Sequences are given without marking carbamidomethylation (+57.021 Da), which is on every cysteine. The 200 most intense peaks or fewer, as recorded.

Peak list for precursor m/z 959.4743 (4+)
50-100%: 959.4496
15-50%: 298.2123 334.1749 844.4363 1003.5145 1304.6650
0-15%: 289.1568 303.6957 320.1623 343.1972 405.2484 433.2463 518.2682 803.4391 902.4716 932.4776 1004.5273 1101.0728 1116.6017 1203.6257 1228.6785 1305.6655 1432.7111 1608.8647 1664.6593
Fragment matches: 518.27 y4, 803.44 y7, 932.48 y8, 1003.51 y9, 1116.60 y10, 1203.63 y11, 1304.67 y12, 1432.71 y13, 298.21 b3, 343.20 internal-TQL, 1305.67 y12+i
Top candidate: LIAVTQLTSTSEEQM[+15.9949]HDFQNIQTSLAESVVHYAK (confidence 60%)

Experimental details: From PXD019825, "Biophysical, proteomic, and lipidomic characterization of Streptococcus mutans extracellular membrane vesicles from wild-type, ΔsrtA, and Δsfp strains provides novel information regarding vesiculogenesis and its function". Species of origin: Streptococcus mutans serotype C. Experimental condition: material: cytoplasmic membrane; medium: Terleckyj defined medium; genotype: sfp deletion. Enzymatic digestion was performed using trypsin. Run on Q Exactive HF.